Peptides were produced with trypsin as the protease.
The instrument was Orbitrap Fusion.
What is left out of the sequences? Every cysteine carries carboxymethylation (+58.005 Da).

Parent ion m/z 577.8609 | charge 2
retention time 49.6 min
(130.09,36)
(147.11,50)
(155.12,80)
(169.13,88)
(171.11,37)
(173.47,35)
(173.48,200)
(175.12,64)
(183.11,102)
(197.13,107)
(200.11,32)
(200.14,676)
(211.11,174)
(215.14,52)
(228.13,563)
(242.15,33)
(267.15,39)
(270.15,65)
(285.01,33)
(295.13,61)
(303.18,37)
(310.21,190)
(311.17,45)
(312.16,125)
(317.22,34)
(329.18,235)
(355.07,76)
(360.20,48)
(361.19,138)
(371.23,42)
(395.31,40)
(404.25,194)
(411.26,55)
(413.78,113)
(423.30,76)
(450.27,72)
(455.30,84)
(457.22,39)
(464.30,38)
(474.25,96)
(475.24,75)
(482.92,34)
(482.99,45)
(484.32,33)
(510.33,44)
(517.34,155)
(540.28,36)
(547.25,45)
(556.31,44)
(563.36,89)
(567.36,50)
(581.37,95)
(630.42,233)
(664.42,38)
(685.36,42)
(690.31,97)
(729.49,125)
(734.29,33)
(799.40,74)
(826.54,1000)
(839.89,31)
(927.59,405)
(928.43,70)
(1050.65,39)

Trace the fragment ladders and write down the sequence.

For the precursor at m/z 577.8609 in charge state 2+, the neutral mass is 1153.707 Da.

y fragments, read from the C-terminus, starting with one water and one proton (19.018):
y1 147.11: +128.09 = K
y3 317.22: +170.11 = tentatively A + V, or G + L/I, order unknown
y4 404.25: +87.03 = S
y5 517.34: +113.09 = L/I
y6 630.42: +113.08 = L/I
y7 729.49: +99.07 = V
y8 826.54: +97.05 = P
y9 927.59: +101.05 = T
Mass difference, last y ion to MH+: 227.12 = tentatively A + R, or L/I + N, or Q + V, order unknown

Starting from a proton (1.007), the b series reads from the N-terminus:
b2 228.13: +227.12 = tentatively A + R, or L/I + N, or Q + V, order unknown
b3 329.18: +101.05 = T

From these steps alone: [227.12 Da]TPVLLS[170.11 Da]K. Leu and Ile weigh the same, so both are written L.

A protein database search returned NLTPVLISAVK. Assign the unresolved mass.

Gap 227.12 -> NL (227.127)
Gap 170.11 -> AV (170.106)
Peptide mass: 1153.707 Da (calculated).

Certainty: 99%
Ion assignments:
130.09	y1-17
147.11	y1
169.13	PV-28 internal
171.11	AV internal
197.13	PV internal
200.14	a2
211.11	b2-17
215.14	LT internal
228.13	b2
310.21	PVL internal
311.17	b3-18
312.16	b3-17
317.22	y3
329.18	b3
371.23	ISAV internal
404.25	y4
411.26	LTPV internal
413.78	y8^2
423.30	PVLI internal
455.30	y9-18^2
464.30	y9^2
510.33	PVLIS internal
517.34	y5
581.37	PVLISA internal
630.42	y6
729.49	y7
826.54	y8
927.59	y9